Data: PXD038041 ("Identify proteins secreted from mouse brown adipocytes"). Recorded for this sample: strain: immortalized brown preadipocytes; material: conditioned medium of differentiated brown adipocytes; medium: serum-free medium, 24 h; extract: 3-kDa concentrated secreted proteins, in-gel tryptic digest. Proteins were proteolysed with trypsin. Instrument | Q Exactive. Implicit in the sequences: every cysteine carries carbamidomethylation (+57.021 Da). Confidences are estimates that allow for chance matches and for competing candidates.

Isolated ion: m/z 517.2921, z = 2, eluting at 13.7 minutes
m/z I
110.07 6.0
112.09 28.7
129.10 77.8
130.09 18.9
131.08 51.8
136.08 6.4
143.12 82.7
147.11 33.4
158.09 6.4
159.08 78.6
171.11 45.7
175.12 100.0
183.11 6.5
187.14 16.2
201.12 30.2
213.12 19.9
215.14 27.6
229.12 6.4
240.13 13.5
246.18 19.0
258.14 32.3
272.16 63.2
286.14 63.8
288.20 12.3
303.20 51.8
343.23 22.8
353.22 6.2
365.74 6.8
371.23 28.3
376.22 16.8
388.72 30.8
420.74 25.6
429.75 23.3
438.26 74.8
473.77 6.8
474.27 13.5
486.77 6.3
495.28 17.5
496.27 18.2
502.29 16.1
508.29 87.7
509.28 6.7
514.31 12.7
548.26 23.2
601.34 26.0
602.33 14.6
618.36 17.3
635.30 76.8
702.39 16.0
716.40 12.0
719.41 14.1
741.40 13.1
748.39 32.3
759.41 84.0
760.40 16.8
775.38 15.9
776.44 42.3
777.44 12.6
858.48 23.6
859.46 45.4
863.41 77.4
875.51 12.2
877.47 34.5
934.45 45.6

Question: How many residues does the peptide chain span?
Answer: It has 10 residues.

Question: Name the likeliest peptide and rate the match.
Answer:
#1 SAVGTSSLRR (prob. 99%)

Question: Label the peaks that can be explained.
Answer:
- imm(R-NH3), 112.09
- a2, 131.08
- int. AV-CO, 143.12
- y1-NH3, 158.09
- b2, 159.08
- int. AV, 171.11
- y1, 175.12
- int. SL-H2O, 183.11
- int. SL, 201.12
- b3-H2O, 240.13
- b3, 258.14
- y7 2+, 388.72
- y8-NH3 2+, 429.75
- y8 2+, 438.26
- y9 2+, 473.77
- precursor-H2O 2+, 508.29
- y4-NH3, 514.31
- y5-NH3, 601.34
- y5, 618.36
- y6-NH3, 702.39
- y6, 719.41
- y7-NH3, 759.41
- y7, 776.44
- y8-NH3, 858.48
- b9, 859.46
- y8, 875.51

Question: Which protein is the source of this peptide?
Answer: Porphobilinogen deaminase (Hmbs, P22907), residues 141 to 150.

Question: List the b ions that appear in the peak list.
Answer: b2, b3 and b9.

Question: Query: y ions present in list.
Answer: y1, y5, y6, y7, y8 and y9.